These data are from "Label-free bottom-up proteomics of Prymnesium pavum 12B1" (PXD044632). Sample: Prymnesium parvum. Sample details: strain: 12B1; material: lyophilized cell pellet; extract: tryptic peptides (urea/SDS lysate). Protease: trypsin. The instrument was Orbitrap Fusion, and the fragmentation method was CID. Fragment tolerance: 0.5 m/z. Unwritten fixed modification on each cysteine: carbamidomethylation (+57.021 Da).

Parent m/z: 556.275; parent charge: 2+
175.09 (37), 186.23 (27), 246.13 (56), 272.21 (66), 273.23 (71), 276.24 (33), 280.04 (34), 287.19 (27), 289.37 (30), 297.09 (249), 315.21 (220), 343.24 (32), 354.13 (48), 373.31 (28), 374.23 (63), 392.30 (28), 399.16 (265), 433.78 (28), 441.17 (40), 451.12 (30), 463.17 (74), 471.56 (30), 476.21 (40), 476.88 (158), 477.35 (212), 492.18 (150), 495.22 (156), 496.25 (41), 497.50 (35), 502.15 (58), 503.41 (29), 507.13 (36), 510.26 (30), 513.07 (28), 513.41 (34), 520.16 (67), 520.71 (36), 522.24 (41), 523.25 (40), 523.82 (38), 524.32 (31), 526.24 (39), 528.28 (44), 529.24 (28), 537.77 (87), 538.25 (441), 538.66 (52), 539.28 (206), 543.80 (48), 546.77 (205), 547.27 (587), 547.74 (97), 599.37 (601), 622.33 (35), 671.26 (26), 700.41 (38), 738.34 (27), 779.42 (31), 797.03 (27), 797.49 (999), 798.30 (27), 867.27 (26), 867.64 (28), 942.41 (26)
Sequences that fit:
1) EGQPTPQQAR [confident]
Elemental formula: C45H74N16O17 | Calculated mass: 1110.5418 Da | Intensity explained: 54% | Bonds covered: 7 of 9 | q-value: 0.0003 | Protein: Uncharacterized protein (AB1Y20_005003, A0AB34J4Z0) | Organism: Prymnesium parvum | Measured neutral mass: 1110.535 Da
Peak annotations:
175.09: y1
246.13: y2
374.23: y3
599.37: y5
700.41: y6
797.49: y7
399.16: y7(2+)
492.18: y9(2+)
315.21: b3
738.34: b7
779.42: y7-H2O
297.09: b3-H2O
495.22: b5-H2O
287.19: a3
547.27: precursor-H2O(2+)
798.30: y7 13C